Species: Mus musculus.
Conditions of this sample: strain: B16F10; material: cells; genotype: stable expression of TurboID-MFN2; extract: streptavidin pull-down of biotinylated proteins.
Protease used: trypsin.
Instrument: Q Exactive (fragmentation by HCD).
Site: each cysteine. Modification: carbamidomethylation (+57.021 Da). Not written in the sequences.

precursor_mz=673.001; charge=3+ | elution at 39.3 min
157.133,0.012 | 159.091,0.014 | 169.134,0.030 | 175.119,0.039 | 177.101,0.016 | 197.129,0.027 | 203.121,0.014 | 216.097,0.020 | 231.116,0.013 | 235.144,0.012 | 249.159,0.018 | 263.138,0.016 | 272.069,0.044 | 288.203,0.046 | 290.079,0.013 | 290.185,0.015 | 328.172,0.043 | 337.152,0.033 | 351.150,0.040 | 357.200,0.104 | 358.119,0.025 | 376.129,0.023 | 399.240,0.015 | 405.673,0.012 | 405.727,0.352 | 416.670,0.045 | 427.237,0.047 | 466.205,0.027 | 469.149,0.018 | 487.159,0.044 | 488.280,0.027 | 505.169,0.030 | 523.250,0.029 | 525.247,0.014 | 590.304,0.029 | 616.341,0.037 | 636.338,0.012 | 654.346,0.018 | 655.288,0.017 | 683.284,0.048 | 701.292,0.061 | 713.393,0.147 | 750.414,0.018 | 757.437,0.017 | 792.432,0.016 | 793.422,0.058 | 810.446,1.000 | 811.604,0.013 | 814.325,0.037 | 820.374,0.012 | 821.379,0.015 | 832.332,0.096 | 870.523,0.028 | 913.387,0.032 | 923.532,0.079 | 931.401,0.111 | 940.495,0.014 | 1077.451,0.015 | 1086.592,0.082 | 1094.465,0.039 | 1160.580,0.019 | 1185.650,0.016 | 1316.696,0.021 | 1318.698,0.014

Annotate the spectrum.
y1 +R (175.119) | y2 +L (288.203) | y4 +AE (488.280) | y5 +Q (616.341) | y6 +P (713.393) | y6++ (357.200) | y7 +P (810.446) | y7++ (405.727) | y8 +I (923.532) | y9 +Y (1086.592) | y11 +MV (1316.696) | b2 +EC (290.079) | b4 +SQ (505.169) | b6 +PV (701.292) | b7 +M (832.332) | b8 +V (931.401) | b9 +Y (1094.465) | y7-H2O (792.432) | y7-NH3 (793.422) | b2-H2O (272.069) | b4-H2O (487.159) | b6-H2O (683.284) | b7-H2O (814.325) | b8-H2O (913.387) | int(PV-CO) (169.134) | int(PV) (197.129) | int(VM-CO) (203.121) | int(SQ) (216.097) | int(VM) (231.116) | int(VY-CO) (235.144) | int(VY) (263.138) | int(CSQ-H2O) (358.119) | int(CSQ) (376.129) | int(PVMV) (427.237) | int(PPQAE) (523.250) | int(PVMVY) (590.304) | int(PPQAEL) (636.338)

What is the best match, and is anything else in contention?
ECSQPVMVYIPPQAELR (prob. 99%)